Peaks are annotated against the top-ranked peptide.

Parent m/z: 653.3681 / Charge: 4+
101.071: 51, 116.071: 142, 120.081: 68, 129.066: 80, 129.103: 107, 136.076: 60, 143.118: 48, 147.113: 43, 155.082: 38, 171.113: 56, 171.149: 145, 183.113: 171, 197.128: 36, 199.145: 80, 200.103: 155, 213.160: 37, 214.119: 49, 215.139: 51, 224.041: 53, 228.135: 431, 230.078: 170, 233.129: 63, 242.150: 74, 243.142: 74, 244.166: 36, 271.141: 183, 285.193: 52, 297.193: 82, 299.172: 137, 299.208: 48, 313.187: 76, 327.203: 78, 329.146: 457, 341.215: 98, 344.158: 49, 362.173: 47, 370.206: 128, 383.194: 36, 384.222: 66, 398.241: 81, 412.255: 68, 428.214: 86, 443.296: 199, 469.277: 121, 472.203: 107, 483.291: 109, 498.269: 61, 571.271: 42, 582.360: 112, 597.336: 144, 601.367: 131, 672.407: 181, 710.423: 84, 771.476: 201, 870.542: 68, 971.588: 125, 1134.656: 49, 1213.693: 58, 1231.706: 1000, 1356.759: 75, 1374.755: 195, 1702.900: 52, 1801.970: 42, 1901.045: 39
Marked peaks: 147.113 -> y1+ | 443.296 -> y4+ | 601.367 -> y6+ | 672.407 -> y7+ | 771.476 -> y8+ | 870.542 -> y9+ | 971.588 -> y10+ | 1134.656 -> y11+ | 1231.706 -> y12+ | 129.066 -> b2+ | 228.135 -> b3+ | 341.215 -> b4+ | 412.255 -> b5+ | 483.291 -> b6+ | 129.103 -> y1-H2O+ | 1213.693 -> y12-H2O+ | 101.071 -> a2+ | 143.118 -> internal-AV-CO | 171.113 -> internal-AV | 171.149 -> internal-VV-CO | 199.145 -> internal-VV | 200.103 -> internal-AAG | 213.160 -> internal-VI | 214.119 -> internal-VN | 230.078 -> internal-ND | 242.150 -> internal-GAI | 271.141 -> internal-AAGA | 297.193 -> internal-PAK | 313.187 -> internal-VVN | 327.203 -> internal-VVAG | 329.146 -> internal-VND | 344.158 -> internal-PYT-H2O | 362.173 -> internal-PYT | 398.241 -> internal-TPAK | 428.214 -> internal-VVND | 136.076 -> immonium Y
Candidates:
#1 GAVIAAGAIVVNDVEPYTVVAGTPAKK (0.98)
Mods: none | Calculated mass: 2609.4429 Da | Precursor mass error: +0.2 ppm | Intensity explained: 69% | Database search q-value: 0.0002 | Organism: Bacillus subtilis | Observed mass: 2609.443 Da | Stretches of unproven order: G1-A2, G7-E15, G22-T23, P24-K26

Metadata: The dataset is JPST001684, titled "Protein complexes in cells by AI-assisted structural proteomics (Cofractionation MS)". Source species: Bacillus subtilis subsp. subtilis str. 168. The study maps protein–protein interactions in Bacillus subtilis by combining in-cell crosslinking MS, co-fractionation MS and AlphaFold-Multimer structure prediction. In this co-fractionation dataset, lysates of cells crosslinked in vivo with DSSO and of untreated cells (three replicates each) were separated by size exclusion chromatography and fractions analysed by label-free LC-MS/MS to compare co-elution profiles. Experimental condition: strain: 168. The proteins were cleaved with trypsin. Acquisition was done on Q Exactive.